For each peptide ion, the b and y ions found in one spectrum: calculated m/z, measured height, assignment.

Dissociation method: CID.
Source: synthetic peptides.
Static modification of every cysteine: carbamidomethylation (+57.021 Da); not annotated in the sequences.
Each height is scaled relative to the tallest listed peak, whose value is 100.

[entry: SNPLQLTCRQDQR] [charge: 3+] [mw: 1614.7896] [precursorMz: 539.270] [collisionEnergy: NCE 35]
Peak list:
mz 707.865 intens 100 [y11++]
mz 202.082 intens 8 [b2+]
mz 303.178 intens 6 [y2+]
mz 482.225 intens 5 [y7++]
mz 659.338 intens 5 [y10++]
mz 602.796 intens 5 [y9++]
mz 657.317 intens 4 [b11++]
mz 702.364 intens 4 [y5+]
mz 431.701 intens 2 [y6++]
mz 418.204 intens 2 [y3+]
mz 653.362 intens 1 [b6+]
mz 412.219 intens 1 [b4+]
mz 599.803 intens 1 [b10++]
mz 175.119 intens 1 [y1+]
mz 721.346 intens 1 [b12++]
mz 546.263 intens 1 [y4+]
mz 351.686 intens 1 [y5++]
mz 764.886 intens 1 [y12++]
mz 754.409 intens 1 [b7+]
mz 862.395 intens 1 [y6+]
mz 299.135 intens 1 [b3+]
mz 209.606 intens 1 [y3++]
mz 914.440 intens 1 [b8+]
mz 963.443 intens 1 [y7+]
mz 1198.600 intens 1 [b10+]
mz 152.092 intens 1 [y2++]

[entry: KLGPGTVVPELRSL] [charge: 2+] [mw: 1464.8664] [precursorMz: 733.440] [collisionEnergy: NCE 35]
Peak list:
mz 714.414 intens 100 [y6+]
mz 488.319 intens 59 [y4+]
mz 813.483 intens 51 [y7+]
mz 978.562 intens 41 [b10+]
mz 1224.695 intens 35 [y12+]
mz 912.551 intens 28 [y8+]
mz 752.466 intens 23 [b8+]
mz 1167.673 intens 22 [y11+]
mz 624.377 intens 17 [b12++]
mz 1337.779 intens 12 [y13+]
mz 653.398 intens 12 [b7+]
mz 1013.599 intens 10 [y9+]
mz 667.893 intens 10 [b13++]
mz 669.393 intens 10 [y13++]
mz 612.851 intens 8 [y12++]
mz 584.340 intens 7 [y11++]
mz 1070.620 intens 6 [y10+]
mz 375.235 intens 6 [y3+]
mz 507.303 intens 5 [y9++]
mz 554.330 intens 3 [b6+]
mz 617.362 intens 3 [y5+]
mz 299.208 intens 3 [b3+]
mz 453.282 intens 3 [b5+]
mz 1091.646 intens 3 [b11+]
mz 242.186 intens 2 [b2+]
mz 849.519 intens 1 [b9+]
mz 546.327 intens 1 [b11++]
mz 425.263 intens 1 [b9++]
mz 396.261 intens 1 [b4+]
mz 327.203 intens 1 [b7++]
mz 219.134 intens 1 [y2+]
mz 407.245 intens 1 [y7++]
mz 1334.779 intens 1 [b13+]
mz 1247.747 intens 1 [b12+]

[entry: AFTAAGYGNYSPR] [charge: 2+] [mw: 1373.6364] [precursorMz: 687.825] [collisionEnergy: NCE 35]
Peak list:
mz 913.416 intens 100 [y8+]
mz 359.204 intens 41 [y3+]
mz 984.453 intens 37 [y9+]
mz 578.773 intens 36 [y11++]
mz 856.395 intens 34 [y7+]
mz 1016.447 intens 28 [b10+]
mz 272.172 intens 21 [y2+]
mz 462.235 intens 19 [b5+]
mz 1103.479 intens 18 [b11+]
mz 636.310 intens 16 [y5+]
mz 522.267 intens 14 [y4+]
mz 1055.490 intens 14 [y10+]
mz 693.331 intens 12 [y6+]
mz 519.256 intens 8 [b6+]
mz 320.160 intens 7 [b3+]
mz 1156.538 intens 6 [y11+]
mz 391.198 intens 6 [b4+]
mz 492.730 intens 5 [y9++]
mz 853.384 intens 5 [b9+]
mz 739.341 intens 5 [b8+]
mz 528.249 intens 4 [y10++]
mz 652.307 intens 3 [y12++]
mz 219.113 intens 2 [b2+]
mz 347.169 intens 1 [y6++]
mz 457.212 intens 1 [y8++]
mz 1200.532 intens 1 [b12+]
mz 428.701 intens 1 [y7++]
mz 682.320 intens 1 [b7+]

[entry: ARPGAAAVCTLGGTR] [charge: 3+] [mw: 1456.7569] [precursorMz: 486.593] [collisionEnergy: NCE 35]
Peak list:
mz 534.785 intens 100 [b11++]
mz 390.210 intens 55 [y4+]
mz 563.295 intens 33 [b12++]
mz 347.703 intens 29 [b8++]
mz 478.243 intens 20 [b10++]
mz 427.719 intens 20 [b9++]
mz 604.341 intens 16 [y6+]
mz 764.372 intens 16 [y7+]
mz 333.188 intens 14 [y3+]
mz 382.690 intens 13 [y7++]
mz 595.331 intens 13 [b7+]
mz 503.261 intens 11 [y10++]
mz 503.294 intens 11 [y5+]
mz 432.224 intens 10 [y8++]
mz 694.399 intens 9 [b8+]
mz 642.330 intens 7 [b14++]
mz 298.169 intens 7 [b7++]
mz 591.806 intens 5 [b13++]
mz 467.742 intens 4 [y9++]
mz 615.817 intens 3 [y13++]
mz 302.674 intens 3 [y6++]
mz 524.294 intens 2 [b6+]
mz 276.167 intens 2 [y2+]
mz 854.430 intens 2 [b9+]
mz 863.440 intens 1 [y8+]
mz 175.119 intens 1 [y1+]
mz 453.257 intens 1 [b5+]
mz 955.478 intens 1 [b10+]
mz 567.290 intens 1 [y12++]
mz 382.220 intens 1 [b4+]
mz 228.146 intens 1 [b2+]
mz 252.150 intens 1 [y5++]
mz 227.132 intens 1 [b5++]
mz 325.198 intens 1 [b3+]
mz 262.651 intens 1 [b6++]
mz 538.779 intens 1 [y11++]
mz 934.477 intens 1 [y9+]
mz 1076.552 intens 1 [y11+]
mz 167.098 intens 1 [y3++]

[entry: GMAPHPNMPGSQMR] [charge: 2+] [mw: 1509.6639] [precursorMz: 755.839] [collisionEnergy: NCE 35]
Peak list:
mz 1017.460 intens 100 [y9+]
mz 626.290 intens 29 [y11++]
mz 675.324 intens 23 [y6+]
mz 494.218 intens 16 [b5+]
mz 661.808 intens 14 [y12++]
mz 836.354 intens 11 [b8+]
mz 577.763 intens 9 [y10++]
mz 578.271 intens 7 [y5+]
mz 806.365 intens 6 [y7+]
mz 1154.519 intens 5 [y10+]
mz 920.408 intens 5 [y8+]
mz 509.234 intens 5 [y9++]
mz 1251.572 intens 4 [y11+]
mz 705.314 intens 3 [b7+]
mz 1336.559 intens 2 [b13+]
mz 306.159 intens 2 [y2+]
mz 727.328 intens 1 [y13++]
mz 467.207 intens 1 [b9++]
mz 591.271 intens 1 [b6+]
mz 668.783 intens 1 [b13++]
mz 1205.519 intens 1 [b12+]
mz 1077.460 intens 1 [b11+]
mz 357.159 intens 1 [b4+]
mz 418.681 intens 1 [b8++]
mz 260.106 intens 1 [b3+]
mz 521.250 intens 1 [y4+]
mz 603.263 intens 1 [b12++]
mz 933.407 intens 1 [b9+]
mz 353.160 intens 1 [b7++]
mz 434.218 intens 1 [y3+]
mz 1322.609 intens 1 [y12+]
mz 990.428 intens 1 [b10+]
mz 403.686 intens 1 [y7++]
mz 539.234 intens 1 [b11++]

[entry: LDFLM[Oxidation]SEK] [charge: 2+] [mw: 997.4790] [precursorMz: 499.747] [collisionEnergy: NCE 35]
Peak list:
mz 770.375 intens 100 [y6+]
mz 229.118 intens 28 [b2+]
mz 623.307 intens 24 [y5+]
mz 885.402 intens 22 [y7+]
mz 510.223 intens 18 [y4+]
mz 385.691 intens 15 [y6++]
mz 376.187 intens 11 [b3+]
mz 363.187 intens 8 [y3+]
mz 636.306 intens 5 [b5+]
mz 489.271 intens 4 [b4+]
mz 443.205 intens 4 [y7++]
mz 852.381 intens 4 [b7+]
mz 147.113 intens 1 [y1+]
mz 276.155 intens 1 [y2+]
mz 723.338 intens 1 [b6+]
mz 312.157 intens 1 [y5++]

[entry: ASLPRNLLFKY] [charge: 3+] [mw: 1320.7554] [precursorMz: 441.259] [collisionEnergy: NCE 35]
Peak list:
mz 525.808 intens 100 [y8++]
mz 582.350 intens 29 [y9++]
mz 457.245 intens 9 [y3+]
mz 625.866 intens 8 [y10++]
mz 570.329 intens 8 [y4+]
mz 376.724 intens 5 [b7++]
mz 159.076 intens 3 [b2+]
mz 433.266 intens 2 [b8++]
mz 752.441 intens 1 [b7+]
mz 272.160 intens 1 [b3+]
mz 285.668 intens 1 [y4++]
mz 477.282 intens 1 [y7++]
mz 639.357 intens 1 [b6+]
mz 182.081 intens 1 [y1+]
mz 310.176 intens 1 [y2+]
mz 342.210 intens 1 [y5++]
mz 320.182 intens 1 [b6++]
mz 525.314 intens 1 [b5+]
mz 229.126 intens 1 [y3++]
mz 263.161 intens 1 [b5++]
mz 1012.594 intens 1 [b9+]
mz 865.525 intens 1 [b8+]
mz 797.456 intens 1 [y6+]
mz 683.413 intens 1 [y5+]
mz 399.231 intens 1 [y6++]
mz 506.801 intens 1 [b9++]
mz 369.213 intens 1 [b4+]
mz 953.557 intens 1 [y7+]

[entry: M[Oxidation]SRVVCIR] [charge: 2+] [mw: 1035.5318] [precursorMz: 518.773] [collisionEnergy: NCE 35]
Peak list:
mz 490.244 intens 100 [b4+]
mz 862.427 intens 37 [b7+]
mz 646.370 intens 32 [y5+]
mz 175.119 intens 30 [y1+]
mz 448.234 intens 25 [y3+]
mz 547.302 intens 23 [y4+]
mz 431.717 intens 16 [b7++]
mz 749.343 intens 16 [b6+]
mz 445.255 intens 16 [y7++]
mz 589.313 intens 14 [b5+]
mz 401.739 intens 14 [y6++]
mz 391.176 intens 11 [b3+]
mz 288.203 intens 9 [y2+]
mz 889.504 intens 9 [y7+]
mz 375.175 intens 9 [b6++]
mz 235.075 intens 6 [b2+]
mz 274.155 intens 5 [y4++]
mz 245.626 intens 2 [b4++]
mz 802.472 intens 2 [y6+]

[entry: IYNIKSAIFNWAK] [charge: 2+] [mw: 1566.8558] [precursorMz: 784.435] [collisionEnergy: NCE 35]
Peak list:
mz 936.494 intens 100 [y8+]
mz 1064.589 intens 66 [y9+]
mz 391.198 intens 47 [b3+]
mz 646.362 intens 40 [y11++]
mz 665.341 intens 27 [y5+]
mz 849.462 intens 24 [y7+]
mz 727.893 intens 24 [y12++]
mz 504.282 intens 20 [b4+]
mz 719.409 intens 17 [b6+]
mz 1177.673 intens 13 [y10+]
mz 518.272 intens 12 [y4+]
mz 778.425 intens 12 [y6+]
mz 903.530 intens 12 [b8+]
mz 1291.716 intens 9 [y11+]
mz 277.155 intens 8 [b2+]
mz 1164.641 intens 8 [b10+]
mz 1421.758 intens 7 [b12+]
mz 404.229 intens 6 [y3+]
mz 1050.598 intens 6 [b9+]
mz 1350.720 intens 5 [b11+]
mz 632.377 intens 5 [b5+]
mz 711.382 intens 5 [b12++]
mz 532.798 intens 4 [y9++]
mz 589.340 intens 3 [y10++]
mz 790.446 intens 3 [b7+]
mz 675.864 intens 3 [b11++]
mz 425.235 intens 1 [y7++]
mz 582.824 intens 1 [b10++]
mz 468.751 intens 1 [y8++]
mz 395.727 intens 1 [b7++]
mz 452.269 intens 1 [b8++]
mz 1454.779 intens 1 [y12+]
mz 360.208 intens 1 [b6++]

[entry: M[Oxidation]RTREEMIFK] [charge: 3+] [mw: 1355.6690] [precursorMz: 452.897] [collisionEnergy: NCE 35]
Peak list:
mz 605.789 intens 100 [b9++]
mz 532.255 intens 53 [b8++]
mz 475.713 intens 23 [b7++]
mz 410.193 intens 14 [b6++]
mz 147.113 intens 12 [y1+]
mz 294.181 intens 9 [y2+]
mz 407.265 intens 7 [y3+]
mz 345.671 intens 5 [b5++]
mz 538.306 intens 4 [y4+]
mz 476.750 intens 4 [y7++]
mz 690.335 intens 3 [b5+]
mz 527.273 intens 2 [y8++]
mz 281.150 intens 2 [b4++]
mz 561.293 intens 2 [b4+]
mz 667.348 intens 2 [y5+]
mz 204.136 intens 2 [y3++]
mz 405.191 intens 2 [b3+]
mz 304.144 intens 1 [b2+]
mz 796.391 intens 1 [y6+]
mz 203.099 intens 1 [b3++]
mz 819.378 intens 1 [b6+]
mz 1063.502 intens 1 [b8+]
mz 950.418 intens 1 [b7+]

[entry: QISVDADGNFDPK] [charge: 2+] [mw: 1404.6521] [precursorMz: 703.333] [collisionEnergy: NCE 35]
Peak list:
mz 978.416 intens 100 [y9+]
mz 1164.517 intens 68 [y11+]
mz 1162.501 intens 57 [b11+]
mz 244.166 intens 55 [y2+]
mz 639.304 intens 55 [y12++]
mz 677.325 intens 53 [y6+]
mz 863.389 intens 52 [y8+]
mz 792.352 intens 45 [y7+]
mz 582.762 intens 35 [y11++]
mz 614.314 intens 24 [b6+]
mz 620.304 intens 19 [y5+]
mz 1077.485 intens 18 [y10+]
mz 506.261 intens 14 [y4+]
mz 543.277 intens 13 [b5+]
mz 242.150 intens 13 [b2+]
mz 359.193 intens 13 [y3+]
mz 539.246 intens 12 [y10++]
mz 1259.554 intens 12 [b12+]
mz 1047.474 intens 8 [b10+]
mz 432.198 intens 8 [y8++]
mz 489.712 intens 8 [y9++]
mz 329.182 intens 7 [b3+]
mz 900.406 intens 7 [b9+]
mz 428.250 intens 7 [b4+]
mz 729.341 intens 6 [b7+]
mz 786.363 intens 4 [b8+]
mz 1277.601 intens 4 [y12+]
mz 339.166 intens 3 [y6++]